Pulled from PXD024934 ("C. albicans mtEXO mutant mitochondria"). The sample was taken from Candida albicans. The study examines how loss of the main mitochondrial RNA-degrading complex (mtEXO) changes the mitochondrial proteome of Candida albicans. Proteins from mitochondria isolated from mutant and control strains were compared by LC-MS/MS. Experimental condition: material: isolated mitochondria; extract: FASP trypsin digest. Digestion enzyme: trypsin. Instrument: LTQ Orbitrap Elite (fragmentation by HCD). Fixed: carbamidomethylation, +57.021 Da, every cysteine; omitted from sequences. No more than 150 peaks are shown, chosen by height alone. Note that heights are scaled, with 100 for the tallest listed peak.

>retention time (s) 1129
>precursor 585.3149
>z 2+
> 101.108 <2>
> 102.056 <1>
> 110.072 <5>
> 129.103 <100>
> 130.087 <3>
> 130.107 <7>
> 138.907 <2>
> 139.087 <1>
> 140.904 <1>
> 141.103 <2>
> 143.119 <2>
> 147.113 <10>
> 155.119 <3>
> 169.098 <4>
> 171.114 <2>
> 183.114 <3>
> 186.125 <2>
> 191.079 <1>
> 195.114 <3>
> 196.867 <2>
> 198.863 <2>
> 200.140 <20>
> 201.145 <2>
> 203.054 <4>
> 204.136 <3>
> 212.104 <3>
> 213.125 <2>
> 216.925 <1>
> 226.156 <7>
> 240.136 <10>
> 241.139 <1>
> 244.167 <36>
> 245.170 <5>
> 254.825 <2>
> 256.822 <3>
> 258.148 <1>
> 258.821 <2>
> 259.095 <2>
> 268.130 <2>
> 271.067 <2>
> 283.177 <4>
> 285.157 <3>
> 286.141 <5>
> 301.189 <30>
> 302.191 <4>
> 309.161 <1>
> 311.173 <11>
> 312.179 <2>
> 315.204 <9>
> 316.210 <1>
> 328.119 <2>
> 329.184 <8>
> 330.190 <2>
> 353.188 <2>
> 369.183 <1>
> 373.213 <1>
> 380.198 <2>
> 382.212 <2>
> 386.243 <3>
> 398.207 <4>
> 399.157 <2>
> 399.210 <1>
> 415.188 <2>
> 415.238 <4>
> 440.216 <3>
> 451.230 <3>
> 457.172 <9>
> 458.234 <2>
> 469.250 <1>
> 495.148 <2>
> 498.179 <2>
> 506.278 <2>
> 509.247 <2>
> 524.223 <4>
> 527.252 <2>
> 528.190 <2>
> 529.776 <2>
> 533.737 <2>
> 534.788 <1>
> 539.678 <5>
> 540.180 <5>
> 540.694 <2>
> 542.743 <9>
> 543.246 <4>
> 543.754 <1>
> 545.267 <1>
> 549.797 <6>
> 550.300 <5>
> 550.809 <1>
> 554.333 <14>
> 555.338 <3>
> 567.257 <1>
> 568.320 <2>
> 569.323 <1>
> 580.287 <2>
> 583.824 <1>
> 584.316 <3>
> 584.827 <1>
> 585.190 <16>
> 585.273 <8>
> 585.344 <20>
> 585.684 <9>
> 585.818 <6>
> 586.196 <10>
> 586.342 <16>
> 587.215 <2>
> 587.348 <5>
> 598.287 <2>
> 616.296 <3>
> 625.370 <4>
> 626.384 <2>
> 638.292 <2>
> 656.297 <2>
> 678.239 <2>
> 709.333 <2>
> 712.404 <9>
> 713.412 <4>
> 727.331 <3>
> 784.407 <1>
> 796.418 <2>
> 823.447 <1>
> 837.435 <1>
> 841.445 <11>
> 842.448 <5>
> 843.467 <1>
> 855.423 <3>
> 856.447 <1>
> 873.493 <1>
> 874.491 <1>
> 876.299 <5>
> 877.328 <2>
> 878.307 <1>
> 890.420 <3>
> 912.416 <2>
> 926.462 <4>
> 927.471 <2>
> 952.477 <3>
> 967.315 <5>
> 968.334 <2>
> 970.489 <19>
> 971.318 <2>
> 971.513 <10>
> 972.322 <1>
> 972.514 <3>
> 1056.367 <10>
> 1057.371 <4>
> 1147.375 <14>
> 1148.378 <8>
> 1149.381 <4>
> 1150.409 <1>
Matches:
#1 AKEESAPAAAPK | 0.99
Molecular formula: C50H84N14O18
Calculated mass: 1168.6088 Da
Error: +5.5 ppm
Explained intensity: 51%
Bonds covered: 10 of 11
Organism: Candida albicans
Identified fragments:
147.11 → y1
244.17 → y2
315.20 → y3
386.24 → y4
554.33 → y6
625.37 → y7
712.40 → y8
841.45 → y9
970.49 → y10
549.80 → y11++
200.14 → b2
329.18 → b3
616.30 → b6
855.42 → b9
926.46 → b10
129.10 → y1-H2O
130.09 → y1-NH3
226.16 → y2-H2O
952.48 → y10-H2O
183.11 → b2-NH3
311.17 → b3-H2O
440.22 → b4-H2O
527.25 → b5-H2O
598.29 → b6-H2O
301.19 → a3
240.14 → internal-APA
101.11 → K immonium
102.06 → E immonium
130.11 → y1-H2O M+1
201.15 → b2 M+1
241.14 → internal-APA M+1
245.17 → y2 M+1
302.19 → a3 M+1
312.18 → b3-H2O M+1
316.21 → y3 M+1
330.19 → b3 M+1
550.30 → y11++ M+1
555.34 → y6 M+1
713.41 → y8 M+1
842.45 → y9 M+1
927.47 → b10 M+1